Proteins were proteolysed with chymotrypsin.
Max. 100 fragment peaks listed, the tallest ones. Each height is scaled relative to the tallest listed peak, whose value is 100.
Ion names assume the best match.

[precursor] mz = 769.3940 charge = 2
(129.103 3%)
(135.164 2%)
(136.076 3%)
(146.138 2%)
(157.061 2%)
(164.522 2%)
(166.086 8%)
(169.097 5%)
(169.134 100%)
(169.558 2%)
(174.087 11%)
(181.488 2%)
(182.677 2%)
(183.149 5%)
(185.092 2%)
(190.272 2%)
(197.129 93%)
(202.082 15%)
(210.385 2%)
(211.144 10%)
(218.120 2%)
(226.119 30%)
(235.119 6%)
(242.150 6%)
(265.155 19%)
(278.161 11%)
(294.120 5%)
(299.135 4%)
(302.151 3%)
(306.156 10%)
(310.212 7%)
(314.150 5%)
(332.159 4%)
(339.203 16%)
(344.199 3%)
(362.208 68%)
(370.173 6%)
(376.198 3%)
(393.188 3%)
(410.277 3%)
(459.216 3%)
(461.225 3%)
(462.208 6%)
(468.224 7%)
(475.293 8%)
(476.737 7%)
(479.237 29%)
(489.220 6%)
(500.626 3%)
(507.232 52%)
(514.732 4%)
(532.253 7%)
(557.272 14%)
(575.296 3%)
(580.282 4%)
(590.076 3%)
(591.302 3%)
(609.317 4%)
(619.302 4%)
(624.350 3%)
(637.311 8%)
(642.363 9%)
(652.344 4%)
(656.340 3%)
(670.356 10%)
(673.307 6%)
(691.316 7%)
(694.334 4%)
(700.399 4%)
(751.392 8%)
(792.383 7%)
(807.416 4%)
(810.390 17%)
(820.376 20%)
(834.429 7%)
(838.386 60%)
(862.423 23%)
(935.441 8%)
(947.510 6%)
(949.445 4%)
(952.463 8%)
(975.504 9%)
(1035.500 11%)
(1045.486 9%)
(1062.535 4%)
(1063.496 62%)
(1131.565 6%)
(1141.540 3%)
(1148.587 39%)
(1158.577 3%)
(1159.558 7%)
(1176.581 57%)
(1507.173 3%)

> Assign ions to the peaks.
166.086,y(1)
265.155,y(2)
362.208,y(3)
475.293,y(4)
700.399,y(6)
202.082,b(2)
299.135,b(3)
370.173,b(4)
507.232,b(5)
691.316,b(7)
838.386,b(8)
935.441,b(9)
468.224,b(9)^2
1063.496,b(10)
532.253,b(10)^2
1176.581,b(11)
344.199,y(3)-H2O
489.220,b(5)-H2O
673.307,b(7)-H2O
820.376,b(8)-H2O
459.216,b(9)-H2O^2
1045.486,b(10)-H2O
1158.577,b(11)-H2O
1159.558,b(11)-NH3
580.282,b(11)-NH3^2
174.087,a(2)
479.237,a(5)
810.390,a(8)
1035.500,a(10)
1148.587,a(11)
169.097,internal-PA
169.134,internal-PV-CO
183.149,internal-LP-CO
185.092,internal-SP
197.129,internal-PV
211.144,internal-LP
226.119,internal-PQ
235.119,internal-HP
242.150,internal-QL
306.156,internal-PAH
310.212,internal-LPV
314.150,internal-PSF-H2O
332.159,internal-PSF
339.203,internal-PQL
393.188,internal-SPAH
557.272,internal-PSFPQ
637.311,internal-PAHPSF
670.356,internal-PSFPQL

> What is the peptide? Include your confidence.
1) NSPAHPSFPQLPVF, probability 0.99

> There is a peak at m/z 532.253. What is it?
m/z 532.253 is identified as b(10)^2, representing the first 10 residues (NSPAHPSFPQ), charge 2+.